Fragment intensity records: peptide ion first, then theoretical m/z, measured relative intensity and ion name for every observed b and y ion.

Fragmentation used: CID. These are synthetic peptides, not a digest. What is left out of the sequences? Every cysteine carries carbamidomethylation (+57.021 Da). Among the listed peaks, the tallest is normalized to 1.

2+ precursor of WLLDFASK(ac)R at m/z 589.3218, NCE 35
```
175.12;0.010 "y1"
300.17;0.360 "b2"
345.22;0.050 "y2"
413.25;0.110 "b3"
432.26;0.260 "y3"
439.74;0.030 "y7(2+)"
496.28;0.010 "y8(2+)"
503.29;0.320 "y4"
528.28;0.130 "b4"
650.36;0.270 "y5"
675.35;0.080 "b5"
746.39;0.080 "b6"
765.39;0.440 "y6"
833.42;0.020 "b7"
878.47;1.000 "y7"
991.56;0.050 "y8"
1003.52;0.020 "b8"
```

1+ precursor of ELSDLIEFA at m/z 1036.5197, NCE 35
```
445.19;0.020 "b4"
479.25;0.010 "y4"
558.28;0.130 "b5"
592.33;0.020 "y5"
671.36;0.300 "b6"
707.36;0.010 "y6"
794.39;0.040 "y7"
800.40;0.490 "b7"
947.47;1.000 "b8"
```

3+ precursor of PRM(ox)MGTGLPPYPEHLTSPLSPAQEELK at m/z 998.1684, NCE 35
```
518.28;0.056 "y4"
527.76;0.037 "b10(2+)"
532.24;0.019 "b4"
556.30;0.037 "y10(2+)"
599.82;0.037 "y11(2+)"
609.29;0.074 "b11(2+)"
646.34;0.037 "y5"
650.34;0.019 "y12(2+)"
657.82;0.037 "b12(2+)"
690.31;0.037 "b6"
706.89;0.019 "y13(2+)"
717.38;0.037 "y6"
722.34;0.074 "b13(2+)"
747.33;0.037 "b7"
775.41;0.204 "y14(2+)"
790.87;0.389 "b14(2+)"
814.43;0.352 "y7"
839.94;0.037 "y15(2+)"
847.41;0.815 "b15(2+)"
860.41;0.741 "b8"
888.46;0.481 "y16(2+)"
897.94;0.315 "b16(2+)"
901.46;0.278 "y8"
941.45;0.537 "b17(2+)"
957.46;0.167 "b9"
969.99;0.241 "y17(2+)"
989.98;0.056 "b18(2+)"
1014.55;0.093 "y9"
1018.52;0.056 "y18(2+)"
1046.52;0.185 "b19(2+)"
1054.52;0.056 "b10"
1067.05;1.000 "y19(2+)"
1090.04;0.259 "b20(2+)"
1111.60;0.796 "y10"
1123.59;0.037 "y20(2+)"
1138.56;0.037 "b21(2+)"
1152.10;0.037 "y21(2+)"
1174.08;0.037 "b22(2+)"
1198.63;0.407 "y11"
1202.62;0.037 "y22(2+)"
1217.58;0.389 "b11"
1231.13;0.056 "y23(2+)"
1238.11;0.111 "b23(2+)"
1299.68;0.667 "y12"
1302.63;0.148 "b24(2+)"
1314.63;0.019 "b12"
1367.15;0.111 "b25(2+)"
1370.17;0.019 "y25(2+)"
1412.76;0.222 "y13"
1423.70;0.185 "b26(2+)"
1443.68;0.111 "b13"
1549.82;0.037 "y14"
1775.92;0.074 "y16"
```

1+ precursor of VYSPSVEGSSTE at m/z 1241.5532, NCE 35
```
480.19;0.010 "y5"
534.26;0.010 "b5"
609.24;0.120 "y6"
633.32;0.040 "b6"
708.30;0.050 "y7"
762.37;0.130 "b7"
795.34;0.020 "y8"
819.39;0.040 "b8"
892.39;1.000 "y9"
906.42;0.170 "b9"
979.42;0.780 "y10"
993.45;0.100 "b10"
1094.50;0.210 "b11"
1142.48;0.020 "y11"
```

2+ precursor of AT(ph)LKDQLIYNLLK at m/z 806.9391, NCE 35
```
253.06;0.030 "b2"
260.20;0.060 "y2"
366.14;0.020 "b3"
369.17;0.120 "b6(2+)"
373.28;0.090 "y3"
382.24;0.010 "y6(2+)"
425.71;0.050 "b7(2+)"
438.78;0.180 "y7(2+)"
482.25;0.030 "b8(2+)"
487.32;0.180 "y4"
494.24;0.060 "b4"
502.81;0.040 "y8(2+)"
560.32;0.110 "y9(2+)"
563.78;0.060 "b9(2+)"
609.26;0.050 "b5"
620.80;0.100 "b10(2+)"
624.37;0.210 "y10(2+)"
650.39;0.580 "y5"
677.34;0.140 "b11(2+)"
680.91;1.000 "y11(2+)"
737.32;0.230 "b6"
763.47;0.610 "y6"
771.42;0.170 "y12(2+)"
850.41;0.020 "b7"
876.56;0.130 "y7"
963.49;0.070 "b8"
1004.61;0.240 "y8"
1119.64;0.390 "y9"
1126.55;0.070 "b9"
1240.60;0.050 "b10"
1247.74;0.090 "y10"
1353.68;0.110 "b11"
1360.82;0.010 "y11"
1466.77;0.070 "b12"
```

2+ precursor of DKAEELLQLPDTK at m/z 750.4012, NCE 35
```
244.13;0.040 "b2"
248.16;0.280 "y2"
315.17;0.040 "b3"
363.19;0.030 "y3"
444.21;0.060 "b4"
460.24;0.830 "y4"
573.25;0.590 "b5"
626.82;0.020 "b11(2+)"
628.84;0.020 "y11(2+)"
686.34;0.230 "b6"
692.89;0.350 "y12(2+)"
701.38;0.310 "y6"
799.42;0.320 "b7"
814.47;0.430 "y7"
927.55;0.660 "y8"
1040.56;1.000 "b9"
1056.59;0.280 "y9"
1137.61;0.050 "b10"
1185.64;0.250 "y10"
1252.64;0.620 "b11"
1256.67;0.420 "y11"
1353.69;0.060 "b12"
```